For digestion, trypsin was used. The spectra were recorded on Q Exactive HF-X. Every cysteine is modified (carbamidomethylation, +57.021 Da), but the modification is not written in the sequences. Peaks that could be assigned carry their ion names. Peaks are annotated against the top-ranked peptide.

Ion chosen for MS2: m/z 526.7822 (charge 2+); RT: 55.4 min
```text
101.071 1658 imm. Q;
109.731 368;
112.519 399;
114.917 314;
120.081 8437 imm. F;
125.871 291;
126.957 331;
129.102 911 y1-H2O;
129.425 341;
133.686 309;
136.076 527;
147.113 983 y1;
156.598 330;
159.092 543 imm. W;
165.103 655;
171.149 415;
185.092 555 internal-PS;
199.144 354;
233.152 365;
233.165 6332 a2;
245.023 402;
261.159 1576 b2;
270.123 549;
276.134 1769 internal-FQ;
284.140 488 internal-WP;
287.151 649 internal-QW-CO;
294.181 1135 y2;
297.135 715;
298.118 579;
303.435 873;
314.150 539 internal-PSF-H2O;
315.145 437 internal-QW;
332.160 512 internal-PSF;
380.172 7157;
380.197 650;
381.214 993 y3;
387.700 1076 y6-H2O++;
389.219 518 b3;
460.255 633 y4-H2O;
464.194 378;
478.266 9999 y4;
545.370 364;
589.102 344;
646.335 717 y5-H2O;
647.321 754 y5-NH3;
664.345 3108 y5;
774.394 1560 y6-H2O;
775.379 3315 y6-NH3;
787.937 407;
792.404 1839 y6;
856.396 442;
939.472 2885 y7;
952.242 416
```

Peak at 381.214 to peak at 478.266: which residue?
Difference 97.052, in line with proline (P) (residue mass 97.053).

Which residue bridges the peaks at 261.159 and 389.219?
Difference 128.060, in line with glutamine (Q) (residue mass 128.059).

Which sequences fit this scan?
IFQWPSFK
Conf.: confident

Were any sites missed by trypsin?
No, none.

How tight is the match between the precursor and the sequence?
Expected m/z 526.7818; deviation +0.7 ppm.

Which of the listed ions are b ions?
b2 and b3.

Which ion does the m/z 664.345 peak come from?
The peak at m/z 664.345 belongs to y5, i.e. the last 5 residues (WPSFK), charge 1+.